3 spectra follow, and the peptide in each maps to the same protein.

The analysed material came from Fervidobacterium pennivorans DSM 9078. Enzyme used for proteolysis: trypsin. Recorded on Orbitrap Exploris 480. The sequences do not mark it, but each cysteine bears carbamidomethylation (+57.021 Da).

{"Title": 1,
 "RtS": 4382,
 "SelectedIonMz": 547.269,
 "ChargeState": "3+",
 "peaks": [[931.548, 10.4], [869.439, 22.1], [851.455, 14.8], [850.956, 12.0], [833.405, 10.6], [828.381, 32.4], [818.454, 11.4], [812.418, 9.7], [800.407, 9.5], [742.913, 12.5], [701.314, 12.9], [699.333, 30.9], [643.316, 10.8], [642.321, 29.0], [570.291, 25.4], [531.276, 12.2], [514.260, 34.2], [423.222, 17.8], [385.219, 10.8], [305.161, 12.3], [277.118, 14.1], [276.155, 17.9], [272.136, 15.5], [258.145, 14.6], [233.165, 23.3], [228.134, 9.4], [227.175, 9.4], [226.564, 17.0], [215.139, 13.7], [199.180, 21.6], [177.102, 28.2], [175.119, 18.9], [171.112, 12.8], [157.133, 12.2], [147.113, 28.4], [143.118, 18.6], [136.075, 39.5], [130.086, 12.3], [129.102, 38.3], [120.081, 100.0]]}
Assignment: DRIEQEGLEFFEK [99%]
Peak labels: immonium F at 120.081 | y1-H2O at 129.102 | y1-NH3 at 130.086 | int. GL-CO at 143.118 | y1 at 147.113 | int. GL at 171.112 | y2-H2O at 258.145 | b2 at 272.136 | y2 at 276.155 | int. EF at 277.118 | b3 at 385.219 | y3 at 423.222 | b4 at 514.260 | y4 at 570.291 | b5 at 642.321 | y5 at 699.333 | y6 at 812.418 | b7 at 828.381 | y7 at 869.439

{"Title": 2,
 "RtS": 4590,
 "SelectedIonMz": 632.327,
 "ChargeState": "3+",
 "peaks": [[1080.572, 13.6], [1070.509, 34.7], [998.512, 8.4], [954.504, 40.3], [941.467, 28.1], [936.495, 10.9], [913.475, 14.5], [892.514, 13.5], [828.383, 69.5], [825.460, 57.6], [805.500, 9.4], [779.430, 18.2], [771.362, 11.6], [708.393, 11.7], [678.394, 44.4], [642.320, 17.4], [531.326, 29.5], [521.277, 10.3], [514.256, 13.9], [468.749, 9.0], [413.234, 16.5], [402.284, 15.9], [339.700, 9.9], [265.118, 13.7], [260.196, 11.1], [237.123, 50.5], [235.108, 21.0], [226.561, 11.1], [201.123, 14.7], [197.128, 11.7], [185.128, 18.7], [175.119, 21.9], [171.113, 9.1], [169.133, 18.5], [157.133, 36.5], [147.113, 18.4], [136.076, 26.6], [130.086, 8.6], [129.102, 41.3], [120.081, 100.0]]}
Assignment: DRIEQEGLEFFEKVR [99%]
Peak labels: immonium F at 120.081 | int. GL at 171.113 | y1 at 175.119 | y5 2+ at 339.700 | y3 at 402.284 | y6 2+ at 413.234 | y7-H2O 2+ at 468.749 | b4 at 514.256 | y4 at 531.326 | b5 at 642.320 | y5 at 678.394 | b6 at 771.362 | y6 at 825.460 | b7 at 828.383 | a8 at 913.475 | y7-H2O at 936.495 | b8 at 941.467 | y7 at 954.504 | b9 at 1070.509

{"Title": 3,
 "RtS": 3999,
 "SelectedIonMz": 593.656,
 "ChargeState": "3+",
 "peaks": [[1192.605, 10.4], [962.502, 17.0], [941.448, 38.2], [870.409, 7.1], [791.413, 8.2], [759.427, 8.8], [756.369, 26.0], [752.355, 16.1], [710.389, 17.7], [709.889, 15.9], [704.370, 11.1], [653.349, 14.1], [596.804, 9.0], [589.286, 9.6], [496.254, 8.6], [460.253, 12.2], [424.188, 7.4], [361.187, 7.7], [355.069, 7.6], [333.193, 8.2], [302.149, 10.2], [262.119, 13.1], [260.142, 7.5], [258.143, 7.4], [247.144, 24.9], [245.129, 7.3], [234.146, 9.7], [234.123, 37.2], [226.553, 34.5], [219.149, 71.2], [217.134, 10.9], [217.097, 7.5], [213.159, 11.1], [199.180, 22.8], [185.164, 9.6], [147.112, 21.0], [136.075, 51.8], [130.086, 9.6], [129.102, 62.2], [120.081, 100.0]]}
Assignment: NFVLIDGTKDVETISK [99%]
Peak labels: immonium F at 120.081 | y1-H2O at 129.102 | y1-NH3 at 130.086 | y1 at 147.112 | a2 at 234.123 | y2 at 234.146 | b2 at 262.119 | a3 at 333.193 | b3 at 361.187 | y8 2+ at 460.253 | y11 2+ at 596.804 | y12 2+ at 653.349 | y13 2+ at 709.889 | y13 2+ isotope at 710.389 | y14 2+ at 759.427 | y7 at 791.413 | y11 at 1192.605
Probable co-eluting peptide: FVANPYYWK/2 at m/z 594.30, with b2 at 247.144 | y3 at 496.254 | y5 at 756.369 | y6 at 870.409 | y7 at 941.448

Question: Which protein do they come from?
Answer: Thymidylate kinase (tmk, H9UC40).

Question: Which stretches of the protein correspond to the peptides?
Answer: DRIEQEGLEFFEK (146-158), DRIEQEGLEFFEKVR (146-160), NFVLIDGTKDVETISK (172-187).

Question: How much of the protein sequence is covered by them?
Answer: 16% coverage, from 31 of 199 residues.